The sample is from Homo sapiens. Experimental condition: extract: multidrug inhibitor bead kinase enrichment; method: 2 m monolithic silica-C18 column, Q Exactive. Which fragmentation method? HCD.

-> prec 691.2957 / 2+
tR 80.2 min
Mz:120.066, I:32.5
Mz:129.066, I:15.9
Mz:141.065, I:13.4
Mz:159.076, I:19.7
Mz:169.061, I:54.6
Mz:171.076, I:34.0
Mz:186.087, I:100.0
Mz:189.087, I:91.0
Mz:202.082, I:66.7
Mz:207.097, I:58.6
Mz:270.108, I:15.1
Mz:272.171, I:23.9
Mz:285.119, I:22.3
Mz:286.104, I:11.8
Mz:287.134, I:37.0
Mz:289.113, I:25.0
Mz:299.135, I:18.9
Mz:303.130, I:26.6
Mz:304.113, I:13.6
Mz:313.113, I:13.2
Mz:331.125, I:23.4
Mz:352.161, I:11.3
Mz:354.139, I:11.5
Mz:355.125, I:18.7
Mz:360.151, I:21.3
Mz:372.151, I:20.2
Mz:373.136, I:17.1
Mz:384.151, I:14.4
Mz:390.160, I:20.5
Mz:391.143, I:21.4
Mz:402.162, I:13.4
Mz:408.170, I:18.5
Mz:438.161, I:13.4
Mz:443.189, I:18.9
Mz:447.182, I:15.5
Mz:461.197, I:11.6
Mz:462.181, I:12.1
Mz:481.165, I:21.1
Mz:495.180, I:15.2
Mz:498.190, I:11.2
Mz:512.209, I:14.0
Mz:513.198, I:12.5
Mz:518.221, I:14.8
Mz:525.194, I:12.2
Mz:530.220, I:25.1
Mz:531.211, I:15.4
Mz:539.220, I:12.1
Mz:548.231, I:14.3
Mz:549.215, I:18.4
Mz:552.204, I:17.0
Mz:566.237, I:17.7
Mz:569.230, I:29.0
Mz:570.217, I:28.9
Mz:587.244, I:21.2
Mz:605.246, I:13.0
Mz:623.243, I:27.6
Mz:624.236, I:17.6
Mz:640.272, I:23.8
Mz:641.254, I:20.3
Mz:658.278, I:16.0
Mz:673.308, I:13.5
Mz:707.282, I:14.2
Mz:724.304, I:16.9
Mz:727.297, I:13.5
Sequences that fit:
1. GQTN[Deamidated]NAASASASNST	probable, 95%
Formula: C51H84N18O27
Calculated mass: 1380.5753 Da
Share of listed intensity explained: 68%
Organism: Homo sapiens
Precursor neutral mass: 1380.577 Da
Fragment ions:
120.066	y1
141.065	AS-H2O internal
159.076	AS internal
169.061	b2-NH3
186.087	b2
189.087	y2-H2O
202.082	SN internal
207.097	y2
270.108	b3-NH3
287.134	b3
289.113	SNS internal
303.130	y3-H2O
304.113	y3-NH3
313.113	TN[Deamidated]N-H2O internal
331.125	TN[Deamidated]N internal
360.151	SASN internal
372.151	N[Deamidated]NAA internal
384.151	b4-H2O
390.160	y4-H2O
391.143	y4-NH3
402.162	b4
408.170	y4
461.197	y5-H2O
462.181	y5-NH3
498.190	b5-H2O
548.231	y6-H2O
549.215	y6-NH3
566.237	y6
569.230	b6-H2O
570.217	b6-NH3
587.244	b6
640.272	b7-H2O
641.254	b7-NH3
658.278	b7
707.282	y8-NH3
724.304	y8
727.297	b8-H2O